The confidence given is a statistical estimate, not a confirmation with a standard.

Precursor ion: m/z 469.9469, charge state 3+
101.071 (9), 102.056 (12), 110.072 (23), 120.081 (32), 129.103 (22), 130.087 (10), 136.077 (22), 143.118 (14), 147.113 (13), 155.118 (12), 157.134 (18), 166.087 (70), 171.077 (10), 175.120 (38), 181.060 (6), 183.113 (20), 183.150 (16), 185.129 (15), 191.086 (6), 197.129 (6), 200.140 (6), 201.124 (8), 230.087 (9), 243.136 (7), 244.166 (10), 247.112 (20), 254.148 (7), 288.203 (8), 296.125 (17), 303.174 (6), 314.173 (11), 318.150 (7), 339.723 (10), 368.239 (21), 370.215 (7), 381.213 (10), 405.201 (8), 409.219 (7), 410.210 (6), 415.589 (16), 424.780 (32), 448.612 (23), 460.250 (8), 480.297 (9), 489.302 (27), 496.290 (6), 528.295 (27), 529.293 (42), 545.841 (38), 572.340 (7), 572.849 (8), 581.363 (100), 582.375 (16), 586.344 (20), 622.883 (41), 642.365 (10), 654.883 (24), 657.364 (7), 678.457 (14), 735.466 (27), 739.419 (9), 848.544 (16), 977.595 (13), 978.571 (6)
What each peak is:
175.120,y1
288.203,y2
339.723,y5 2+
735.466,y6
368.239,y6 2+
848.544,y7
424.780,y7 2+
977.595,y8
489.302,y8 2+
545.841,y9 2+
581.363,y10 2+
654.883,y11 2+
247.112,b2
318.150,b3
480.297,y8-H2O 2+
572.849,y10-NH3 2+
622.883,y11-CH4SO 2+
183.113,b2-CH4SO
448.612,prec-CH4SO 3+
314.173,internal ALE
102.056,Imm-E
110.072,Imm-H
Shortlist:
  VM(+15.99)ALELGPHK(+28.03)IR (fairly confident, 85%)
Elemental formula: C63H110N18O16S
Theoretical neutral mass: 1406.8068 Da
Cleavages seen: 9 of 11
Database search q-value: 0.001
Protein: L-xylulose reductase (DCXR, Q7Z4W1)
Protein positions: 162-173
Taxon: Homo sapiens
Precursor neutral mass: 1406.819 Da
Residues whose order the peaks leave open: P8-K10

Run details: Sample species: Homo sapiens. Recorded for this sample: material: kidney biopsy, formalin-fixed paraffin-embedded; clinical group: focal segmental glomerulosclerosis (children). The enzyme used for digestion was trypsin. How were the spectra acquired? On Q Exactive HF, using HCD.